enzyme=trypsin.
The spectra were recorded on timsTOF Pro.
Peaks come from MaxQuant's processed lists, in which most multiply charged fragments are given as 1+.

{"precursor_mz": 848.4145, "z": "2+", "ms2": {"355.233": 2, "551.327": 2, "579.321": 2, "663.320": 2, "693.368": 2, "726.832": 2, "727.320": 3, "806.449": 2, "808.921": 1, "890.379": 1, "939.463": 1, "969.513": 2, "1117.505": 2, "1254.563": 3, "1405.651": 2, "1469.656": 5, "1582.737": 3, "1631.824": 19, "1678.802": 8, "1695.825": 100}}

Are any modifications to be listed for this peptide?
Affirmative: oxidation on M13.

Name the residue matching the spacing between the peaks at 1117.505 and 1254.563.
Delta = 137.058; match: histidine (H) (residue mass 137.059).

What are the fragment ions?
727.320 y6, 890.379 y7, 1117.505 y9, 1254.563 y10, 1469.656 y12, 1582.737 y13, 355.233 b3, 579.321 b5, 693.368 b6, 806.449 b7, 969.513 b8, 663.320 y6-CH4SO, 939.463 y8-CH4SO, 1405.651 y12-CH4SO, 551.327 a5, 1695.825 p

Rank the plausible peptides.
LLQSHNLYFGSNM[Oxidation]R [0.99]

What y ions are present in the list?
y6, y7, y9, y10, y12 and y13.